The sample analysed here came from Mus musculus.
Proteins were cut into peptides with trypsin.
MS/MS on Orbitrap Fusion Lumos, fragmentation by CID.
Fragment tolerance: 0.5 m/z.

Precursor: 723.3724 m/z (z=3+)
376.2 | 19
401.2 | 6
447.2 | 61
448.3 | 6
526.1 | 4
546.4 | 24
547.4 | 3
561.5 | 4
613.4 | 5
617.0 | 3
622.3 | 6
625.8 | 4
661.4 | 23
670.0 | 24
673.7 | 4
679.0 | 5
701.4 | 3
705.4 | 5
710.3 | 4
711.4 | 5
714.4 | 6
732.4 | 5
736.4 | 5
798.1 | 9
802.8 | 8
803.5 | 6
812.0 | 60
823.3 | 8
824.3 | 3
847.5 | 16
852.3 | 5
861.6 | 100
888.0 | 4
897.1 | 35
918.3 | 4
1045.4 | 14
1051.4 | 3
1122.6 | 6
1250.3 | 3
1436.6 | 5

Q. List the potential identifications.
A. (+229.16)-NFMNSPMAQADWVAK(+229.16) - near certain, 99%

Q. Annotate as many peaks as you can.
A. b13++ (861.6), y2 (447.2), b12++ (812.0), b14++ (897.1), y3 (546.4), b10++ (661.4), y1 (376.2), y5 (847.5), b5 (823.3), b12-H2O++ (802.8), b8 (1122.6), y4-H2O (714.4), y2 M+1 (448.3), b3 (622.3), y4 (732.4), b13-H2O++ (852.3), b4 (736.4), b11 (1436.6), b9++ (625.8), b14-H2O++ (888.0), b7 (1051.4), b5 M+1 (824.3), y3 M+1 (547.4)

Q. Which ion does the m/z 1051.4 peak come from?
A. At m/z 1051.4 the ion is b7, which denotes the first 7 residues (NFMNSPM), charge 1+.